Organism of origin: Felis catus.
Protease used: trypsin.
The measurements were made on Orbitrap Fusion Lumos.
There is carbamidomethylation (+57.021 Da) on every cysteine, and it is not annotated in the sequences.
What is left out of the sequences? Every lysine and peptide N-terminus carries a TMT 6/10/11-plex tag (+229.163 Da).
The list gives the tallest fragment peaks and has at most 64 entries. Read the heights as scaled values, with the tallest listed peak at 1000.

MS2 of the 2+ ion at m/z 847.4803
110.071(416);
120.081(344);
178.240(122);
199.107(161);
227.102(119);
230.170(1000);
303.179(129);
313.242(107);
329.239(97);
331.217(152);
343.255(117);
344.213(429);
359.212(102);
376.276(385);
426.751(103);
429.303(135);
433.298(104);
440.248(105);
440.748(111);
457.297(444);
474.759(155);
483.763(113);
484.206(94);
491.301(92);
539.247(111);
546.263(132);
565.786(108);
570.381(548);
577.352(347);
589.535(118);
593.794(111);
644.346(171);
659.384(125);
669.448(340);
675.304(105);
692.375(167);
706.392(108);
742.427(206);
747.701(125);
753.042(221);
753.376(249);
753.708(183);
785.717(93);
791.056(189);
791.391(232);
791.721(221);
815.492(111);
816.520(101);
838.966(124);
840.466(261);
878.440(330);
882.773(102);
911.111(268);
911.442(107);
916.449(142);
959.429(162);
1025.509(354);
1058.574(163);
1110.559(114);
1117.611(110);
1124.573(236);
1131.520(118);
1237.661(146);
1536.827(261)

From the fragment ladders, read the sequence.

Precursor neutral mass is 1692.946 Da (m/z 847.4803, charge state 2+).

The y-ion series, read from the C-terminus, with a start of 19.018 (water plus a proton):
y1 376.276: +357.258 = K(+229.16)
y2 433.298: +57.022 = G
y4 577.352: +144.054 = possibly G + S
y5 692.375: +115.023 = D
y ion 878.440: +186.065 = possibly W, or A + D, or E + G
y ion 1025.509: +147.069 = F
y ion 1124.573: +99.064 = V
y ion 1237.661: +113.088 = L/I
From the last y ion up to MH+: 456.29 = possibly A + R, or L/I + N, or Q + V, after taking off the terminal +229.16

b series (read from the N-terminus; start 1.007, a proton):
b1 344.213: +343.206 = N with the terminal +229.16
b2 457.297: +113.084 = L/I
b3 570.381: +113.084 = L/I
b4 669.448: +99.067 = V
b5 816.520: +147.072 = F
b ion 1117.611: +301.091 = possibly D + W

Partial sequence: NLLVF{186.065}D{144.054}GK. Leu and Ile weigh the same, so both are written L.

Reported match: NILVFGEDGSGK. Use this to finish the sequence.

186.065: GE, 186.064 by calculation
144.054: GS, 144.053 by calculation
Calculated mass 1692.945 Da; observed 1692.946 Da.

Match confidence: 0.99
Labelled peaks: 120.081: imm. F; 230.170: intact tag; 344.213: b1; 376.276: y1; 429.303: a2; 433.298: y2; 457.297: b2; 570.381: b3; 577.352: y4; 669.448: b4; 692.375: y5; 816.520: b5; 838.966: precursor-NH3++; 878.440: y7; 1025.509: y8; 1117.611: b8; 1124.573: y9; 1237.661: y10